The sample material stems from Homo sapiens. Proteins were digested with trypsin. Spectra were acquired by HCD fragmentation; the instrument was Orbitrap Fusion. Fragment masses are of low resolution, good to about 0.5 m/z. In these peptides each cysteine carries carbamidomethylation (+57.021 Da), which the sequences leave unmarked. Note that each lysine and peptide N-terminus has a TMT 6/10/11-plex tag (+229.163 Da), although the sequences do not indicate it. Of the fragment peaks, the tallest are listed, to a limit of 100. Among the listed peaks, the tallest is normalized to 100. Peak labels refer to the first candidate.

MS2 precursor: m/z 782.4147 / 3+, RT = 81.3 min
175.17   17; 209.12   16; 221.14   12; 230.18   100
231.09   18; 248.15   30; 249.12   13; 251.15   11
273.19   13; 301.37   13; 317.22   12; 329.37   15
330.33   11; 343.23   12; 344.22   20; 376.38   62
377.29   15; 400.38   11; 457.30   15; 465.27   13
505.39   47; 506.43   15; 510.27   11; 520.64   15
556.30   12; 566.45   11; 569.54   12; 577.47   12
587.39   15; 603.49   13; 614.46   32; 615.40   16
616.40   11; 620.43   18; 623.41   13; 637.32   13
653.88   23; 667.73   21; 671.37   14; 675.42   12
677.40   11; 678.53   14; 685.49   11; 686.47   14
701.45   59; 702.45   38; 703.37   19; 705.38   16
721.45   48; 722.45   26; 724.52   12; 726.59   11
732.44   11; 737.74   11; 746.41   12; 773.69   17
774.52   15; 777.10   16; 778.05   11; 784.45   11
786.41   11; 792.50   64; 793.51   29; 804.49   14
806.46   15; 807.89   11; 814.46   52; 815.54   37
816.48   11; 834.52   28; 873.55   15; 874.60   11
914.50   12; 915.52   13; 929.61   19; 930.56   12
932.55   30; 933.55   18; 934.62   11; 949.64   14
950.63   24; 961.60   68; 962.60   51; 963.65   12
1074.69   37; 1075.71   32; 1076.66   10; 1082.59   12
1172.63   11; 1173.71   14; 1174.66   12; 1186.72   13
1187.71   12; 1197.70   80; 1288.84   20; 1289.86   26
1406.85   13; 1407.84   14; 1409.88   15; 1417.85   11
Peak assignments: 376.38 y1+; 505.39 y2+; 620.43 y3+; 721.45 y4+; 792.50 y5+; 929.61 y6+; 465.27 y6++; 1172.63 y8+; 343.23 b1+; 457.30 b2+; 701.45 b4+; 814.46 b5+; 961.60 b6+; 1074.69 b7+; 1173.71 b8+; 1288.84 b9+; 377.29 y1+ iso1; 506.43 y2+ iso1; 722.45 y4+ iso1; 793.51 y5+ iso1; 930.56 y6+ iso1; 962.60 b6+ iso1; 1174.66 b8+ iso1
Peptide: LNEDIFIVDQHATDEK
Reliability: 99%
Theoretical neutral mass: 2344.2316 Da; Intensity explained: 35%; Bond coverage: 14 of 15; Protein match: Mismatch repair endonuclease PMS2 (PMS2, P54278); Neutral mass: 2344.222 Da